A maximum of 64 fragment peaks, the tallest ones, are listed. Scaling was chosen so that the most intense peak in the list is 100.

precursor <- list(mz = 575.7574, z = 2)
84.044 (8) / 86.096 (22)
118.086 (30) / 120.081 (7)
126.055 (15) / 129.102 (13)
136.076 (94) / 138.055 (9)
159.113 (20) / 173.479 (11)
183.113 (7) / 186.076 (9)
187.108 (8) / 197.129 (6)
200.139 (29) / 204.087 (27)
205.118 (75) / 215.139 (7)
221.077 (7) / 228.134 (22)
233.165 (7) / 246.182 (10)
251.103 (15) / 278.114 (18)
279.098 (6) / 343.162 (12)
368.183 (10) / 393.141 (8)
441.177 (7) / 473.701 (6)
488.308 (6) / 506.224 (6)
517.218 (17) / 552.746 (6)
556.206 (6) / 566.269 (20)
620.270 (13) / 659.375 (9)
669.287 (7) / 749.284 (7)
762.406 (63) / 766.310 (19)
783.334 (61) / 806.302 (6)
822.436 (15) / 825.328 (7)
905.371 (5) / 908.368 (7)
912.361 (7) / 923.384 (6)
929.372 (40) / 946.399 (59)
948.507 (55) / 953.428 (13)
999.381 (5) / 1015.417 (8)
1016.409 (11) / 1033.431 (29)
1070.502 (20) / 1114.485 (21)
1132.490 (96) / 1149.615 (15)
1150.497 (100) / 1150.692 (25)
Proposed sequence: NLDYNYYSV
Posterior probability: 99%
Modifications: none | Calculated monoisotopic mass: 1149.4979 Da | Mass error: +2.1 ppm | Source protein: Desmocollin-1 (DSC1, Q08554) | Protein's organism: Homo sapiens | Order not shown by the fragments: N1-L2
Fragment annotation: {"86.096": "immonium L/I", "118.086": "y1+", "136.076": "immonium Y", "187.108": "y2-H2O+", "200.139": "a2+", "205.118": "y2+", "228.134": "b2+", "251.103": "int YS", "278.114": "int YN", "279.098": "int DY", "343.162": "b3+", "368.183": "y3+", "393.141": "int DYN", "441.177": "int YNY", "506.224": "b4+", "556.206": "int DYNY", "620.270": "b5+", "766.310": "b6-NH3+", "783.334": "b6+", "905.371": "y7-H2O+", "923.384": "y7+", "929.372": "b7-NH3+", "946.399": "b7+", "1015.417": "b8-H2O+", "1016.409": "b8-NH3+", "1033.431": "b8+"}

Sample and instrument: The specimen is from Homo sapiens. The sample: run type: fraction series; strain: SK-N-MC expressing HLA-A*02:01; material: cells; health: Ewing sarcoma; treatment: untreated; extract: HLA class I peptides (bb7.2 immunoprecipitation); fraction: 10. The samples were not digested with a protease. Instrument used: Orbitrap Fusion.